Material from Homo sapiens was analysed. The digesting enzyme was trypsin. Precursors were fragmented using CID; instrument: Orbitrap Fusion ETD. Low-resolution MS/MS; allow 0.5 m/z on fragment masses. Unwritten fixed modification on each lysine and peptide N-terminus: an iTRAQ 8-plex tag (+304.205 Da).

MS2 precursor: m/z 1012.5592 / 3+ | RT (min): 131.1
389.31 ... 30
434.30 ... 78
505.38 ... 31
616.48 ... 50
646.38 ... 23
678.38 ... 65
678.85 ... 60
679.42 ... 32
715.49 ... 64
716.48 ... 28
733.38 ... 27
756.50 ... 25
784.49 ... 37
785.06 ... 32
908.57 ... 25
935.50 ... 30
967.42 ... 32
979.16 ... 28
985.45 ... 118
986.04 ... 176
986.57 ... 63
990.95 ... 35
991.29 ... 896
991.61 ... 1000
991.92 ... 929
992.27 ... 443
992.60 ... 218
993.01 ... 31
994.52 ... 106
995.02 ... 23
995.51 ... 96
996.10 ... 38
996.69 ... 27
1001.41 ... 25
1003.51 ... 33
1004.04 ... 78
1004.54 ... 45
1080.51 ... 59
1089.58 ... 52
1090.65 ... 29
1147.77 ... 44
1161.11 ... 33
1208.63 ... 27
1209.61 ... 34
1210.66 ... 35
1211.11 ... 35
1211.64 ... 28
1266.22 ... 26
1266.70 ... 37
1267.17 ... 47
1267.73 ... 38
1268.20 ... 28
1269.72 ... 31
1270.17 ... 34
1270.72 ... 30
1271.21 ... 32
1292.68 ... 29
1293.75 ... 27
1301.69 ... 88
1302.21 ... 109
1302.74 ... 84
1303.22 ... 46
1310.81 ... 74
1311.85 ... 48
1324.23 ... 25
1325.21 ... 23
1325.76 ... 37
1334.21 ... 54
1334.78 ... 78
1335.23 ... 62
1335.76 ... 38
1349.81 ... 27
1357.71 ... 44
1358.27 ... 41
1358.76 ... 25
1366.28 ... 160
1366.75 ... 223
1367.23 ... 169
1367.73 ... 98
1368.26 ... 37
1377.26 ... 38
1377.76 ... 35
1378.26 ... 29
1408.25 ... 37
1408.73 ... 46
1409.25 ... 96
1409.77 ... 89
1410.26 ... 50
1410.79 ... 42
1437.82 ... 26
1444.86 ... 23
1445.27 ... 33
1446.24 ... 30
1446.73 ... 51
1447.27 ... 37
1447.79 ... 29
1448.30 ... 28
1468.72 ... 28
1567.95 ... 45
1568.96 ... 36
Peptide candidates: {"EAGGNM[Oxidation]SIQFLGTVYKVNILTR": 0.90}
Chemical formula: C121[13C]14H223N35[15N]2O39S; Theoretical neutral mass: 3034.6735 Da; Precursor mass error: -5.8 ppm; Explained intensity: 11%; Cleavages seen: 13 of 21; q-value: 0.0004; Protein: Propionyl-CoA carboxylase alpha chain, mitochondrial (PCCA, P05165); Protein positions: 620-641; Organism: Homo sapiens; Precursor neutral mass: 3034.656 Da; Order not shown by the fragments: G3-N5, M6-S7, F10-L11, G12-T13, N18-I19, L20-R22
Assignments: y3 = 389.31 | b1 = 434.30 | b2 = 505.38 | y5 = 616.48 | y6 = 715.49 | y6 iso1 = 716.48 | b5 = 733.38 | b7 = 967.42 | b8 = 1080.51 | y7 = 1147.77 | b9 = 1208.63 | y20^2 = 1266.22 | y21^2 = 1302.21 | y8 = 1310.81 | y8 iso1 = 1311.85 | y9 = 1409.77 | b11 = 1468.72 | y11 = 1567.95 | y11 iso1 = 1568.96